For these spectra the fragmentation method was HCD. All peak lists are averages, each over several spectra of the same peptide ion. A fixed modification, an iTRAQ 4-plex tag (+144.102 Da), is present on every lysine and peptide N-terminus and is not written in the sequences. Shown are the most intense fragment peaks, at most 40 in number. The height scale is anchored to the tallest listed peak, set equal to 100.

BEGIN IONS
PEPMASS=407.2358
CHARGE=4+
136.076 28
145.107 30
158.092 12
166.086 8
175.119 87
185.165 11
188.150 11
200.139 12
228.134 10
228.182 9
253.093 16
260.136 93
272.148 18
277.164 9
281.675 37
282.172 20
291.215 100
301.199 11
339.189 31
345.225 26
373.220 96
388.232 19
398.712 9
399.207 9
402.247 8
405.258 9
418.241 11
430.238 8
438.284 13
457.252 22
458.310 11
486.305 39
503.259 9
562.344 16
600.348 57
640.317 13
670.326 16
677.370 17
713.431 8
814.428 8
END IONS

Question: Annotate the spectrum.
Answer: 145.107 tag ion; 158.092 y1-NH3; 175.119 y1; 200.139 int. IN-CO; 228.134 int. IN; 253.093 int. HD; 260.136 b1; 272.148 y5+++; 281.675 y3++; 282.172 y3++ M+1; 339.189 y4++; 345.225 a2; 373.220 b2; 388.232 int. DK; 398.712 y5-H2O++; 399.207 y5-NH3++; 457.252 y6++; 458.310 a3; 486.305 b3; 503.259 int. DKD; 562.344 y3; 600.348 b4; 640.317 int. HDKD; 677.370 y4; 713.431 b5; 814.428 y5

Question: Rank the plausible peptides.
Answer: {"DIINLVHDKDR": "99%"}

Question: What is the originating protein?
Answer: Apurinic-apyrimidinic endonuclease 1 (APN1, Q8IE02), residues 474 to 484.

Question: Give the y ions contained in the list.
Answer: y1, y3, y4, y5 and y6.

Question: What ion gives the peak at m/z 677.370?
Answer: The signal at m/z 677.370 is annotated y4: the last 4 residues (DKDR), charge 1+.

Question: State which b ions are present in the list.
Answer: b1, b2, b3, b4 and b5.